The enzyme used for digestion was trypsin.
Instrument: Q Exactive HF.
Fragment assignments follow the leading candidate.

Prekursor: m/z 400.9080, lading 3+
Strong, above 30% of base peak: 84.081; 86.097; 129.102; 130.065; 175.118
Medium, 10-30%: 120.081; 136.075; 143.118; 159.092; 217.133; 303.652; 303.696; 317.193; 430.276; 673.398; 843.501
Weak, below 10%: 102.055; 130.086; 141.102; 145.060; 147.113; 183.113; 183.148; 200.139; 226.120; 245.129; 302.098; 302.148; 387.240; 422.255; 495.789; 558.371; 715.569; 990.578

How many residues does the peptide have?
Number of residues: 11.

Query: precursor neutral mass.
Neutral mass: 1199.702 Da; formula: (m/z − 1.00728) × 3.

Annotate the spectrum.
175.12	y1
317.19	y3
430.28	y4
558.37	y5
673.40	y6
843.50	y8
422.26	y8^2+
990.58	y9
495.79	y9^2+
183.15	a2
217.13	int. PF-CO
245.13	int. PF
302.15	int. PFG
84.08	immonium K-NH3
86.10	immonium L/I
120.08	immonium F

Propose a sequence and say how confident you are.
* LPFGIDKIAAR (99%)